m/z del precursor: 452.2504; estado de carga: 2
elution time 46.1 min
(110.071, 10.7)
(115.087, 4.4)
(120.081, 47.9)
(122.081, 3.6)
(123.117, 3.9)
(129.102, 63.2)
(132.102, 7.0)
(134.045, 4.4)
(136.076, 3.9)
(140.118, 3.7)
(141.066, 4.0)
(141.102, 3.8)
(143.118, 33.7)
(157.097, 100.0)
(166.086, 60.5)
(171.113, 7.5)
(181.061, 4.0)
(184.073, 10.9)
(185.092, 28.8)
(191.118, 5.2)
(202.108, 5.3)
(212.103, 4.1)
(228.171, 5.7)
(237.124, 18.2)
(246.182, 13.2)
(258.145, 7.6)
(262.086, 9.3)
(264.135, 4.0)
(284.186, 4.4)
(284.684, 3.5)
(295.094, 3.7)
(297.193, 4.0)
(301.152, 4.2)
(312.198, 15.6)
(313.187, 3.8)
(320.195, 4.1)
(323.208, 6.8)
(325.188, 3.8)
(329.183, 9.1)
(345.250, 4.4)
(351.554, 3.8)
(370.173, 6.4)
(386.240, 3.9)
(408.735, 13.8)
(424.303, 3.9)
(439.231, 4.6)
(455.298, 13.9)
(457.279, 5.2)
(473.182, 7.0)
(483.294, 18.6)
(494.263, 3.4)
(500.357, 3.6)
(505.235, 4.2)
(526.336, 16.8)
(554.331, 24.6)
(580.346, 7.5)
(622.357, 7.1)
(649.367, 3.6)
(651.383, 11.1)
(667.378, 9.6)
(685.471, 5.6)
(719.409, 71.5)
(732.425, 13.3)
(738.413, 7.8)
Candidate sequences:
- SPPKSGLAF (very high)
Modified residues: none; Formula: C42H66N10O12; Monoisotopic mass: 902.4862 Da; Matched intensity: 62%
Peaks accounted for:
157.097  a2+
719.409  y7+
166.086  y1+
120.081  Imm-F
143.118  internal GL-CO
185.092  b2+
554.331  internal PKSGLA
483.294  internal PKSGL
237.124  y2+
408.735  y8++
667.378  b7+
329.183  internal SGLA
738.413  b8+
258.145  internal SGL
171.113  internal GL
580.346  internal PPKSGL
622.357  y6+
323.208  internal PPK
264.135  b3-H2O+
386.240  internal KSGL
325.188  b7-H2O++
313.187  internal PKS
649.367  b7-H2O+
494.263  y5+

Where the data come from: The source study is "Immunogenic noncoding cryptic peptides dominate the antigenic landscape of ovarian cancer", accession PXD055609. The sample was sourced from Homo sapiens. Experimental condition: clinical group: metastatic ovarian cancer; extract: HLA class I immunopeptidome. Protease: none. Which instrument and fragmentation? Orbitrap Eclipse and HCD.